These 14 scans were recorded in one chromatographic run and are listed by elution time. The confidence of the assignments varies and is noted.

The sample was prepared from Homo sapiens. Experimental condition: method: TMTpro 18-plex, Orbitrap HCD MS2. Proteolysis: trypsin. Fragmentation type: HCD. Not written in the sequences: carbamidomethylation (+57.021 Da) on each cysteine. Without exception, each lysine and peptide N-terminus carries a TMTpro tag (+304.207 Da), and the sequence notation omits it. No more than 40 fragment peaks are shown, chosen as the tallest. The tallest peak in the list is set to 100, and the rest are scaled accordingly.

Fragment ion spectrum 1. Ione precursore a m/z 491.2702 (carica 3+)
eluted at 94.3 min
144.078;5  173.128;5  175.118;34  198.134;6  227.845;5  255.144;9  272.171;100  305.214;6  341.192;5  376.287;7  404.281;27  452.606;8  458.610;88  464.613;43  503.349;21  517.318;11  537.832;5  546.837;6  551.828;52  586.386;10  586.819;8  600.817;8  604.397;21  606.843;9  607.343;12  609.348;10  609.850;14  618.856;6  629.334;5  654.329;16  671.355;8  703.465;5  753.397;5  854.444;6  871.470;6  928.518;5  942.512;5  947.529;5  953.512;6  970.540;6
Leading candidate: VVTVSSRS[+79.9663]PR
Reliability: 99%
Also possible: none close
Stretches of unproven order: S5-R7
Fragment matches: 175.118 -> y1 +R | 272.171 -> y2 +P | 404.281 -> b1 +V | 503.349 -> b2 +V | 604.397 -> b3 +T | 703.465 -> b4 +V | 517.318 -> b7(2+) +SSR | 600.817 -> b8(2+) +S[+79.9663] | 255.144 -> y2-NH3 | 341.192 -> y3-H3PO4 | 671.355 -> y6-H3PO4 | 871.470 -> y8-H3PO4 | 970.540 -> y9-H3PO4 | 586.386 -> b3-H2O | 551.828 -> b8-H3PO4(2+) | 376.287 -> a1 | 458.610 -> p-H3PO4(3+) | 305.214 -> tag ion

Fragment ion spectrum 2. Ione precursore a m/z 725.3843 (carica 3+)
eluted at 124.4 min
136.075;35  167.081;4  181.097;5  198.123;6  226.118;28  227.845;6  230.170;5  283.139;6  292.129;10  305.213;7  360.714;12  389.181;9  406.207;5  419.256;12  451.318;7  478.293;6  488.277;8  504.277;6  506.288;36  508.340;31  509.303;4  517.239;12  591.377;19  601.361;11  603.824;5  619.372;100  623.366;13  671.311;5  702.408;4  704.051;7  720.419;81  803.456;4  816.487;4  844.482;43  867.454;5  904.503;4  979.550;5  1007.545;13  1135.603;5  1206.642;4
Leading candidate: NSLPQYQATM[+15.9949]PDGK
Reliability: 99%
Also possible: none close
Stretches of unproven order: P4-Q5
Fragment matches: 451.318 -> y1 +K | 508.340 -> y2 +G | 623.366 -> y3 +D | 720.419 -> y4 +P | 360.714 -> y4(2+) | 867.454 -> y5 +M[+15.9949] | 419.256 -> b1 +N | 506.288 -> b2 +S | 619.372 -> b3 +L | 844.482 -> b5 +PQ | 1007.545 -> b6 +Y | 1135.603 -> b7 +Q | 1206.642 -> b8 +A | 702.408 -> y4-H2O | 803.456 -> y5-CH4SO | 904.503 -> y6-CH4SO | 488.277 -> b2-H2O | 601.361 -> b3-H2O | 478.293 -> a2 | 591.377 -> a3 | 816.487 -> a5 | 979.550 -> a6 | 704.051 -> p-CH4SO(3+) | 198.123 -> int(PQ-CO) | 226.118 -> int(PQ) | 292.129 -> int(QY) | 389.181 -> int(PQY) | 517.239 -> int(PQYQ) | 136.075 -> imm(Y) | 305.213 -> tag ion

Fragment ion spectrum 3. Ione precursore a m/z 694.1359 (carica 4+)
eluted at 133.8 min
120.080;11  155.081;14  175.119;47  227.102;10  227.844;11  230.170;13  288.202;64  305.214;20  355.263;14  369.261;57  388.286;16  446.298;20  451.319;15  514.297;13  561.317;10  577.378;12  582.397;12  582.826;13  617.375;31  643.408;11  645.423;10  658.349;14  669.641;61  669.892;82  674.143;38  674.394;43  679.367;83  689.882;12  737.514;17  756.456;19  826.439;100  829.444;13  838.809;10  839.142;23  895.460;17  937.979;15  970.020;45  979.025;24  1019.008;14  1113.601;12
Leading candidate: KPGPPLSPEIRS[+79.9663]PAGSPELR
Reliability: 99%
Also possible: none close
Stretches of unproven order: P2-G3, P4-S7, P8-E9, I10-S12, P13-A14, G15-S16, P17-E18
Fragment matches: 175.119 -> y1 +R | 288.202 -> y2 +L | 514.297 -> y4 +PE | 658.349 -> y6 +GS | 826.439 -> y8 +PA | 1019.008 -> y19(2+) | 737.514 -> b1 +K | 369.261 -> b1(2+) | 446.298 -> b3(2+) +PG | 643.408 -> b7(2+) | 756.456 -> b9(2+) +PE | 829.444 -> b18(3+) | 895.460 -> y9-H3PO4 | 582.826 -> y11-H3PO4(2+) | 970.020 -> y19-H3PO4(2+) | 669.641 -> p-H3PO4(4+) | 689.882 -> p-NH3(4+) | 155.081 -> int(PG) | 227.102 -> int(PE) | 305.214 -> tag ion | 669.892 -> p-H3PO4(4+) M+1

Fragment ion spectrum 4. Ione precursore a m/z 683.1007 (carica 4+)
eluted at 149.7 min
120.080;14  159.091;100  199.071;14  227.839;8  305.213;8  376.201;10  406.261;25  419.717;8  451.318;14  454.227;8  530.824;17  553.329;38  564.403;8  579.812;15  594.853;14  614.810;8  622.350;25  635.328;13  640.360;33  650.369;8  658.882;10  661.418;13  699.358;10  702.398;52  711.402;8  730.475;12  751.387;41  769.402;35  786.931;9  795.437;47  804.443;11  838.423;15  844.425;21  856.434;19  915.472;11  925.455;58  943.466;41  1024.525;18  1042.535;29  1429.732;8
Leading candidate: TFSESSVWSQQSSRPS[+79.9663]LK
Reliability: 50%
Also possible: TFSESSVWSQQSS[+79.9663]RPSLK, probability 25%; TFSESSVWSQQS[+79.9663]SRPSLK, probability 20%
Fragment matches under the best match: 451.318 -> y1 +K | 564.403 -> y2 +L | 579.812 -> y7(2+) | 751.387 -> y10(2+) +SQQ | 844.425 -> y11(2+) +W | 406.261 -> b1 +T | 553.329 -> b2 +F | 640.360 -> b3 +S | 769.402 -> b4 +E | 856.434 -> b5 +S | 943.466 -> b6 +S | 1042.535 -> b7 +V | 730.475 -> y4-H3PO4 | 530.824 -> y7-H3PO4(2+) | 594.853 -> y8-H3PO4(2+) | 635.328 -> y8-NH3(2+) | 658.882 -> y9-H3PO4(2+) | 699.358 -> y9-NH3(2+) | 702.398 -> y10-H3PO4(2+) | 795.437 -> y11-H3PO4(2+) | 622.350 -> b3-H2O | 838.423 -> b5-H2O | 925.455 -> b6-H2O | 1024.525 -> b7-H2O | 915.472 -> a6 | 120.080 -> imm(F) | 159.091 -> imm(W) | 305.213 -> tag ion

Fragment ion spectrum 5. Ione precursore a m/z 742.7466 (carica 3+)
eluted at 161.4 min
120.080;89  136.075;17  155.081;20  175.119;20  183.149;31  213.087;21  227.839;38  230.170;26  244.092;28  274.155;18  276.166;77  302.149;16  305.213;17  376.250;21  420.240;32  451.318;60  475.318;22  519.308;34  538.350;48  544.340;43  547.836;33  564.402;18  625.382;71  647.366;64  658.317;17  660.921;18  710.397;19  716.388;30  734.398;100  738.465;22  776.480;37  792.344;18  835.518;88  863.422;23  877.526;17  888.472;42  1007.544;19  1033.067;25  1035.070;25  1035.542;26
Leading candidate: DVQSPGFLNEPLSSK
Reliability: 99%
Also possible: none close
Stretches of unproven order: P5-G6, L8-E10
Fragment matches: 451.318 -> y1 +K | 538.350 -> y2 +S | 625.382 -> y3 +S | 738.465 -> y4 +L | 835.518 -> y5 +P | 420.240 -> b1 +D | 519.308 -> b2 +V | 647.366 -> b3 +Q | 734.398 -> b4 +S | 888.472 -> b6 +PG | 1035.542 -> b7 +F | 716.388 -> b4-H2O | 1007.544 -> a7 | 155.081 -> int(PG) | 244.092 -> int(NE) | 302.149 -> int(PGF) | 658.317 -> int(PGFLNE) | 120.080 -> imm(F) | 305.213 -> tag ion

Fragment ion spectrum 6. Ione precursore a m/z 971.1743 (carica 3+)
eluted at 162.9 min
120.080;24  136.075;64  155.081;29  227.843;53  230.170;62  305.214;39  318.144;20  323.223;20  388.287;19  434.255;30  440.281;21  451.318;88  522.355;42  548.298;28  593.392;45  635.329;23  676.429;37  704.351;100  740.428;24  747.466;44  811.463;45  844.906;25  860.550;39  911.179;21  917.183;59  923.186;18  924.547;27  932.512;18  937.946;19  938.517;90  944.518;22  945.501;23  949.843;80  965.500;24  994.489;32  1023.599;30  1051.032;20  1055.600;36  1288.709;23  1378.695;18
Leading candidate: ENSS[+79.9663]PENKNWLLAM[+15.9949]AAK
Reliability: 98%
Also possible: none close
Stretches of unproven order: P5-N9
Fragment matches: 451.318 -> y1 +K | 522.355 -> y2 +A | 593.392 -> y3 +A | 740.428 -> y4 +M[+15.9949] | 811.463 -> y5 +A | 924.547 -> y6 +L | 1055.600 -> y13(2+) | 434.255 -> b1 +E | 548.298 -> b2 +N | 635.329 -> b3 +S | 844.906 -> b9(2+) | 937.946 -> b10(2+) +W | 994.489 -> b11(2+) +L | 1051.032 -> b12(2+) +L | 676.429 -> y4-CH4SO | 747.466 -> y5-CH4SO | 860.550 -> y6-CH4SO | 1023.599 -> y13-CH4SO(2+) | 704.351 -> b4-H3PO4 | 945.501 -> b11-H3PO4(2+) | 938.517 -> p-H3PO4(3+) | 949.843 -> p-CH4SO(3+) | 965.500 -> p-NH3(3+) | 305.214 -> tag ion

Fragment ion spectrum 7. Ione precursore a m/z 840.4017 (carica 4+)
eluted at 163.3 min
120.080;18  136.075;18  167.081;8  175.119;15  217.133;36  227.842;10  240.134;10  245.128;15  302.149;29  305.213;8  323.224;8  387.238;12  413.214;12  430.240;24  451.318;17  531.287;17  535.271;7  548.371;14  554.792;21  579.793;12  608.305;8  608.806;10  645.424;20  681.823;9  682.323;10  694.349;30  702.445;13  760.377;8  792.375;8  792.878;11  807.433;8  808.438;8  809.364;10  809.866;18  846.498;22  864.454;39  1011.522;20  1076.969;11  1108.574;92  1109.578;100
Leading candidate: SRSVSS[+79.9663]VAGM[+15.9949]GM[+15.9949]DPSTAGGVPFGLYTPASR
Reliability: 35%
Also possible: SRSVS[+79.9663]SVAGM[+15.9949]GM[+15.9949]DPSTAGGVPFGLYTPASR, probability 30%; SRS[+79.9663]VSSVAGM[+15.9949]GM[+15.9949]DPSTAGGVPFGLYTPASR, probability 15%; S[+79.9663]RSVSSVAGM[+15.9949]GM[+15.9949]DPSTAGGVPFGLYTPASR, probability 10%
Fragment matches under the best match: 175.119 -> y1 +R | 430.240 -> y4 +PAS | 531.287 -> y5 +T | 694.349 -> y6 +Y | 807.433 -> y7 +L | 864.454 -> y8 +G | 1011.522 -> y9 +F | 1108.574 -> y10 +P | 554.792 -> y10(2+) | 579.793 -> b8(2+) | 608.305 -> b9(2+) +G | 681.823 -> b10(2+) +M[+15.9949] | 413.214 -> y4-NH3 | 535.271 -> b7-H2O(2+) | 792.375 -> b13-H3PO4(2+) | 217.133 -> int(PF-CO) | 245.128 -> int(PF) | 302.149 -> int(PFG) | 120.080 -> imm(F) | 136.075 -> imm(Y) | 305.213 -> tag ion | 608.806 -> b9(2+) M+1 | 682.323 -> b10(2+) M+1 | 792.878 -> b13-H3PO4(2+) M+1 | 808.438 -> y7 M+1 | 1109.578 -> y10 M+1

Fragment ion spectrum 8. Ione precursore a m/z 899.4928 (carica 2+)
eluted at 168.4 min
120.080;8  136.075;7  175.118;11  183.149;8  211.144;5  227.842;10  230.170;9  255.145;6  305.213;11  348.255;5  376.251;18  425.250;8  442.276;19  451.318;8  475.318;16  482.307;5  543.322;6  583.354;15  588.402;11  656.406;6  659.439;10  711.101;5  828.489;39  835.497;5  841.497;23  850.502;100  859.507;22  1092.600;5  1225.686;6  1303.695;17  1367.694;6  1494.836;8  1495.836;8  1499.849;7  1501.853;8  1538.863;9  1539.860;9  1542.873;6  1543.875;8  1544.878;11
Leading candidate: AVLAS[+79.9663]QTSLTPLGR
Reliability: 65%
Also possible: AVLASQTS[+79.9663]LTPLGR, probability 20%; AVLASQT[+79.9663]SLTPLGR, probability 10%
Fragment matches under the best match: 175.118 -> y1 +R | 442.276 -> y4 +PLG | 543.322 -> y5 +T | 656.406 -> y6 +L | 376.251 -> b1 +A | 475.318 -> b2 +V | 588.402 -> b3 +L | 659.439 -> b4 +A | 425.250 -> y4-NH3 | 1225.686 -> y12-H3PO4 | 348.255 -> a1 | 850.502 -> p-H3PO4(2+) | 183.149 -> int(PL-CO) | 211.144 -> int(PL) | 305.213 -> tag ion

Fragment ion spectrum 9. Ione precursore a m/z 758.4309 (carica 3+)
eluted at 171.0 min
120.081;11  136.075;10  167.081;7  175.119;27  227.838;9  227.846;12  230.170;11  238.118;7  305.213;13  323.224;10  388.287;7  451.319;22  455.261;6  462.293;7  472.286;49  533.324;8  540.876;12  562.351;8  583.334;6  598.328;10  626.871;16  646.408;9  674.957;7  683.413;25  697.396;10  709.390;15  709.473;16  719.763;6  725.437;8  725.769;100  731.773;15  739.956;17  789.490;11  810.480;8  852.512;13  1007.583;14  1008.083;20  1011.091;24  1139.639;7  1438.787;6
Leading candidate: KGEISELLVGS[+79.9663]PSIR
Reliability: 99%
Also possible: none close
Stretches of unproven order: K1-E3, I4-S5, G10-S11, P12-I14
Fragment matches: 175.119 -> y1 +R | 472.286 -> y4 +PSI | 462.293 -> b3(2+) +KGE | 562.351 -> b5(2+) +IS | 626.871 -> b6(2+) +E | 683.413 -> b7(2+) +L | 739.956 -> b8(2+) +L | 789.490 -> b9(2+) +V | 455.261 -> y4-NH3 | 598.328 -> y6-H3PO4 | 697.396 -> y7-H3PO4 | 810.480 -> y8-H3PO4 | 1139.639 -> y11-H3PO4 | 1438.787 -> y14-H3PO4 | 852.512 -> b11-H3PO4(2+) | 725.769 -> p-H3PO4(3+) | 305.213 -> tag ion

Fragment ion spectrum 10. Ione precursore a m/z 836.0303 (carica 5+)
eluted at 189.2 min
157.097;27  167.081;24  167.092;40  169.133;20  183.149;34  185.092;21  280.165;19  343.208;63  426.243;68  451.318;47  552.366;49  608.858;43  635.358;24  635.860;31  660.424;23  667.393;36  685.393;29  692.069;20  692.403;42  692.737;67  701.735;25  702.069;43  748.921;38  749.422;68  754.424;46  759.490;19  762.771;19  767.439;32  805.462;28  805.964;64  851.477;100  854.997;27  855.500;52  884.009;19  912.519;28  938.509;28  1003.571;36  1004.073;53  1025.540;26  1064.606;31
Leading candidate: IHCKS[+79.9663]PPPS[+79.9663]PGPLGYSSVGTPVGAPLSPVLDPAR
Reliability: 30%
Also possible: IHCKS[+79.9663]PPPSPGPLGYSSVGT[+79.9663]PVGAPLSPVLDPAR, probability 10%; IHCKS[+79.9663]PPPSPGPLGYS[+79.9663]SVGTPVGAPLSPVLDPAR, probability 5%; IHCKS[+79.9663]PPPSPGPLGYSS[+79.9663]VGTPVGAPLSPVLDPAR, probability 5%
Fragment matches under the best match: 343.208 -> y3 +PAR | 767.439 -> y7 | 1064.606 -> y10 +PLS | 749.422 -> y7-H2O | 608.858 -> b5-H3PO4(2+) | 754.424 -> b8-H3PO4(2+)

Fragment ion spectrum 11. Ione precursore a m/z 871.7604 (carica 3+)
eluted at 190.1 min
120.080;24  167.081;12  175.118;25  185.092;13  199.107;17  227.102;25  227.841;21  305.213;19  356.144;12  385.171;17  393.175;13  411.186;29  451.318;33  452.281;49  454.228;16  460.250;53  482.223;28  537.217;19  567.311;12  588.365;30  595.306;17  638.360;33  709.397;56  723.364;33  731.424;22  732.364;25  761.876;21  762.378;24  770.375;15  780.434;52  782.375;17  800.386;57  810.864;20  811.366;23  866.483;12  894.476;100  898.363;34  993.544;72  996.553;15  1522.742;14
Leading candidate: FWAANVPPSEALQPSSS[+79.9663]PSTR
Reliability: 70%
Also possible: FWAANVPPSEALQPSS[+79.9663]SPSTR, probability 10%; FWAANVPPSEALQPS[+79.9663]SSPSTR, probability 5%
Fragment matches under the best match: 175.118 -> y1 +R | 460.250 -> y4 +PST | 898.363 -> y8 | 810.864 -> y15(2+) | 452.281 -> b1 +F | 638.360 -> b2 +W | 709.397 -> b3 +A | 780.434 -> b4 +A | 894.476 -> b5 +N | 993.544 -> b6 +V | 800.386 -> y8-H3PO4 | 1522.742 -> y15-H3PO4 | 761.876 -> y15-H3PO4(2+) | 866.483 -> a5 | 167.081 -> int(PS-H2O) | 185.092 -> int(PS) | 385.171 -> int(PSEA) | 411.186 -> int(PPSE) | 482.223 -> int(PPSEA) | 595.306 -> int(PPSEAL) | 120.080 -> imm(F) | 305.213 -> tag ion | 762.378 -> y15-H3PO4(2+) M+1 | 811.366 -> y15(2+) M+1

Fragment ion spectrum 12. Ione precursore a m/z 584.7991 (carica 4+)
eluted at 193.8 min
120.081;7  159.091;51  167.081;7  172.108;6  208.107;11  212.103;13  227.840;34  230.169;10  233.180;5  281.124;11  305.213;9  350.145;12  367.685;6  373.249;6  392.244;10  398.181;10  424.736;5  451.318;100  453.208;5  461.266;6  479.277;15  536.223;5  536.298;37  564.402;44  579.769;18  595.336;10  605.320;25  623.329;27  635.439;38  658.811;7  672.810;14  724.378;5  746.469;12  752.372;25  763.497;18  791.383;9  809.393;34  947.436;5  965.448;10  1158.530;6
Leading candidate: SSGSEGSS[+79.9663]PNWLQALK
Reliability: 80%
Also possible: SSGSEGS[+79.9663]SPNWLQALK, probability 15%
Fragment matches under the best match: 451.318 -> y1 +K | 564.402 -> y2 +L | 635.439 -> y3 +A | 763.497 -> y4 +Q | 392.244 -> b1 +S | 479.277 -> b2 +S | 536.298 -> b3 +G | 623.329 -> b4 +S | 752.372 -> b5 +E | 809.393 -> b6 +G | 746.469 -> y4-NH3 | 461.266 -> b2-H2O | 605.320 -> b4-H2O | 791.383 -> b6-H2O | 965.448 -> b8-H3PO4 | 595.336 -> a4 | 724.378 -> a5 | 212.103 -> int(PN) | 398.181 -> int(PNW) | 159.091 -> imm(W) | 305.213 -> tag ion

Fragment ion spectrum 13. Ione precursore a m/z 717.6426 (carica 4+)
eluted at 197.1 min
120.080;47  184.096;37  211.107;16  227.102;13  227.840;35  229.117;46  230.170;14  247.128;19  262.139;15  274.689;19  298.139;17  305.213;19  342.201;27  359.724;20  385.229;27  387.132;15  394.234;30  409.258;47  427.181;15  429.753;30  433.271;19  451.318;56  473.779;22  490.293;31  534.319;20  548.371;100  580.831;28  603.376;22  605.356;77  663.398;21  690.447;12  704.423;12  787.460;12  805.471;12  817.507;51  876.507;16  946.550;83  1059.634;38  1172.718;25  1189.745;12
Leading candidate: GQLTTAVNAVCPEAELFVDPK
Reliability: 90%
Also possible: none close
Stretches of unproven order: G1-Q2, V7-V18
Fragment matches: 451.318 -> y1 +K | 548.371 -> y2 +P | 274.689 -> y2(2+) | 663.398 -> y3 +D | 490.293 -> b2 +GQ | 603.376 -> b3 +L | 704.423 -> b4 +T | 805.471 -> b5 +T | 876.507 -> b6 +A | 787.460 -> b5-H2O | 298.139 -> int(PEA) | 387.132 -> int(CPE) | 427.181 -> int(PEAE) | 120.080 -> imm(F) | 305.213 -> tag ion

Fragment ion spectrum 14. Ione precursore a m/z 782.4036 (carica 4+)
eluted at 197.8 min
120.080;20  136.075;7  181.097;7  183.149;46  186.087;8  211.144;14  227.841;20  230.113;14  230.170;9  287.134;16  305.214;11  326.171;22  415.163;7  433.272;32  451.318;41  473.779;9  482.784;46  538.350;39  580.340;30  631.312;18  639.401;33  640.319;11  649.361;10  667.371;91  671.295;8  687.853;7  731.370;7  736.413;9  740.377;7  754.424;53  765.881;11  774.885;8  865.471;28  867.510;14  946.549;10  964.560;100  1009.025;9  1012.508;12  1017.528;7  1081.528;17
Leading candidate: QFSPTM[+15.9949]S[+79.9663]PTLSSITQGVPLDTSK
Reliability: 95%
Also possible: none close
Stretches of unproven order: P4-T5, S7-V17
Fragment matches: 451.318 -> y1 +K | 538.350 -> y2 +S | 639.401 -> y3 +T | 754.424 -> y4 +D | 867.510 -> y5 +L | 964.560 -> y6 +P | 482.784 -> y6(2+) | 433.272 -> b1 +Q | 580.340 -> b2 +F | 667.371 -> b3 +S | 865.471 -> b5 +PT | 1012.508 -> b6 +M[+15.9949] | 736.413 -> y4-H2O | 946.549 -> y6-H2O | 473.779 -> y6-H2O(2+) | 649.361 -> b3-H2O | 1081.528 -> b7-H3PO4 | 183.149 -> int(PL-CO) | 186.087 -> int(QG) | 211.144 -> int(PL) | 230.113 -> int(TQ) | 287.134 -> int(TQG) | 326.171 -> int(PLD) | 120.080 -> imm(F) | 305.214 -> tag ion